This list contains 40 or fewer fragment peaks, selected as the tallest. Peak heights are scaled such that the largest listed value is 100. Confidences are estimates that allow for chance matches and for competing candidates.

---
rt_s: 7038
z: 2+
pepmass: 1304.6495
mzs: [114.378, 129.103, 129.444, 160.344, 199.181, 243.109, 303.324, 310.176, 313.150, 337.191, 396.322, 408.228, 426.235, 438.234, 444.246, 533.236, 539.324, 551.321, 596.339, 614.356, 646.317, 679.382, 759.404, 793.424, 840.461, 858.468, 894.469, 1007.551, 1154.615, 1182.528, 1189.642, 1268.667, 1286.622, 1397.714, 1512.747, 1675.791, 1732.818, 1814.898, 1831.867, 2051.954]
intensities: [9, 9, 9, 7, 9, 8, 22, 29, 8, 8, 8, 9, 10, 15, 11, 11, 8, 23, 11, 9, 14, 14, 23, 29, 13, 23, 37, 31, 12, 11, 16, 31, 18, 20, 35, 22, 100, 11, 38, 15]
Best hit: LLGTTAGYVGYDEGGFLTNQLQYK (0.99)
PTMs: none; Elemental formula: C119H178N28O38; Precursor error: -0.5 ppm; Intensity explained: 74%; Bonds covered: 16 of 23; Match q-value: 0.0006; Neutral mass: 2607.284 Da; Order not shown by the fragments: L1-A6, Y23-K24
Explained peaks: 310.176 (y2+), 438.234 (y3+), 551.321 (y4+), 679.382 (y5+), 793.424 (y6+), 894.469 (y7+), 1007.551 (y8+), 1154.615 (y9+), 1268.667 (y11+), 1397.714 (y12+), 1512.747 (y13+), 1675.791 (y14+), 1732.818 (y15+), 1831.867 (y16+), 2051.954 (y18+), 614.356 (b7+), 129.103 (y1-H2O+), 539.324 (b6-H2O+), 596.339 (b7-H2O+), 759.404 (b8-H2O+), 858.468 (b9-H2O+), 199.181 (a2+), 243.109 (int. NQ)

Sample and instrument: The proteins were cleaved with trypsin. Dissociation method: HCD.